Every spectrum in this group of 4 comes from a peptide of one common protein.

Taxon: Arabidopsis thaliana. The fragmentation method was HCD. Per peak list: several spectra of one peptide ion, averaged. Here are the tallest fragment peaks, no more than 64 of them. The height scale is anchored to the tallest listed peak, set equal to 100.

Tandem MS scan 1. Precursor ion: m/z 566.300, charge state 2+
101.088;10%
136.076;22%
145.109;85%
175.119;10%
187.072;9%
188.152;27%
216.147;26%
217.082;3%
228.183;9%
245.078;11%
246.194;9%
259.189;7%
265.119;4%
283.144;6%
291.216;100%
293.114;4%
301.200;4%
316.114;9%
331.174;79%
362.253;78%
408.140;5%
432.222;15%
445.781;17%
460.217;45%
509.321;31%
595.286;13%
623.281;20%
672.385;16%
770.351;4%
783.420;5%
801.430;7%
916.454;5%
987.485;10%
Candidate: [+144.1021]-ADEYFAK[+144.1021] (0.99)
Labelled peaks: 291.216 is y1 | 145.109 is whole tag | 331.174 is b2 | 362.253 is y2 | 460.217 is b3 | 509.321 is y3 | 188.152 is a1 | 216.147 is b1 | 136.076 is imm. Y | 623.281 is b4 | 672.385 is y4 | 432.222 is a3 | 595.286 is a4 | 245.078 is int(DE) | 801.430 is y5 | 408.140 is int(DEY) | 783.420 is y5-H2O | 916.454 is y6 | 770.351 is b5 | 265.119 is int(EY-CO) | 293.114 is int(EY) | 217.082 is int(DE-CO)

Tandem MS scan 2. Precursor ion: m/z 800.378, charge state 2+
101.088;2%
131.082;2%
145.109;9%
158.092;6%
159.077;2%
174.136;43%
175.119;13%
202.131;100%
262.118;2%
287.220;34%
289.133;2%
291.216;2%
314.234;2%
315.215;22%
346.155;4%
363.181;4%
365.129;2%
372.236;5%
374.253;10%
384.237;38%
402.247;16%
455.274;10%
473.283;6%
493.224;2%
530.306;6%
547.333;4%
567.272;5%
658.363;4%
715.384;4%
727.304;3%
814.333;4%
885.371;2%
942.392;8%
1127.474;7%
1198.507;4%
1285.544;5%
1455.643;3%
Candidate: [+144.1021]-GISAGQGASC[+57.0215]GFGMR (0.99)
Labelled peaks: 202.131 is b1 | 174.136 is a1 | 384.237 is b3-H2O | 287.220 is a2 | 315.215 is b2 | 402.247 is b3 | 175.119 is y1 | 455.274 is b4-H2O | 374.253 is a3 | 145.109 is whole tag | 942.392 is y9 | 1127.474 is y11 | 158.092 is y1-NH3 | 473.283 is b4 | 530.306 is b5 | 1285.544 is y13 | 567.272 is y5 | 658.363 is b6 | 814.333 is y7 | 346.155 is y3-NH3 | 1198.507 is y12 | 363.181 is y3 | 715.384 is b7 | 727.304 is y6 | 493.224 is y4-NH3 | 885.371 is y8 | 159.077 is int(SA) | 365.129 is int(C[+57.0215]GF) | 262.118 is int(GFG) | 289.133 is y2-NH3 | 131.082 is int(SA-CO)

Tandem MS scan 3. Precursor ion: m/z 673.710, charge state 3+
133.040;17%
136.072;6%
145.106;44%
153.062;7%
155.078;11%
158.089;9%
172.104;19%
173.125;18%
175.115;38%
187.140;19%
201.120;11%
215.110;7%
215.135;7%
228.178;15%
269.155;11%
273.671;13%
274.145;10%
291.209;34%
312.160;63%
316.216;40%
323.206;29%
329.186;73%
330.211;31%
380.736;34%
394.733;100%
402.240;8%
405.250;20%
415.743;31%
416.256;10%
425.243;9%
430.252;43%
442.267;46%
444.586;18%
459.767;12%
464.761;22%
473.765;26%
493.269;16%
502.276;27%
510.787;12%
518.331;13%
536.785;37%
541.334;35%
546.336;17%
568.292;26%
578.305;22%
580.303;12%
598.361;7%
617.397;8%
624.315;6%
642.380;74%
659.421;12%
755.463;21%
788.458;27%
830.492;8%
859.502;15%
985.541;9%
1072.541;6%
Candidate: [+144.1021]-EK[+144.1021]LEASGC[+57.0215]TLTVLPGR (0.99)
Labelled peaks: 394.733 is b4++ | 642.380 is y6 | 329.186 is y3 | 312.160 is y3-NH3 | 442.267 is y4 | 145.106 is whole tag | 430.252 is b5++ | 175.115 is y1 | 541.334 is y5 | 330.211 is b3++ | 502.276 is b7++ | 788.458 is b4 | 473.765 is b6++ | 464.761 is b6-H2O++ | 755.463 is y7 | 187.140 is int(TL-CO) | 173.125 is int(TV-CO) | 546.336 is b2 | 133.040 is imm. C(cam) | 493.269 is b7-H2O++ | 859.502 is b5 | 273.671 is b2++ | 659.421 is b3 | 155.078 is int(PG) | 201.120 is int(TV) | 274.145 is b1 | 425.243 is y4-NH3 | 985.541 is b7-H2O | 158.089 is y1-NH3 | 215.135 is int(TL) | 215.110 is y2-NH3

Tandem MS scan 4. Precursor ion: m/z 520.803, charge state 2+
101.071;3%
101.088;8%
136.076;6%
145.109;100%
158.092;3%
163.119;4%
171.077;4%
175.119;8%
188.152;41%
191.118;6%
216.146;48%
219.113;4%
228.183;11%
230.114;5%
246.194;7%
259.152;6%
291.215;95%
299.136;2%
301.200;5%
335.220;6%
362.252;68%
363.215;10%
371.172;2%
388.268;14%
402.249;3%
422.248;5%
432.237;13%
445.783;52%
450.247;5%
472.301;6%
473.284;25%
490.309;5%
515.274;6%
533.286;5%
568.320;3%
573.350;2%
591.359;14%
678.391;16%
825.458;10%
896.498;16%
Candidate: [+144.1021]-AFSTQAK[+144.1021] (0.99)
Labelled peaks: 145.109 is whole tag | 291.215 is y1 | 362.252 is y2 | 216.146 is b1 | 188.152 is a1 | 473.284 is y3-NH3 | 678.391 is y5 | 591.359 is y4 | 432.237 is b3-H2O | 825.458 is y6 | 363.215 is b2 | 472.301 is y3-H2O | 335.220 is a2 | 450.247 is b3 | 230.114 is int(TQ) | 533.286 is b4-H2O | 422.248 is a3 | 490.309 is y3 | 101.071 is imm. Q | 573.350 is y4-H2O

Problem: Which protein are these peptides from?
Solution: Large ribosomal subunit protein uL15c (RPL15, P25873).

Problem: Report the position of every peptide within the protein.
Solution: GISAGQGASCGFGMR (102-116), AFSTQAK (217-223), EKLEASGCTLTVLPGR (224-239), ADEYFAK (254-260).

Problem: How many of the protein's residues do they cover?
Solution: 16% of the protein: 45 of 277 residues.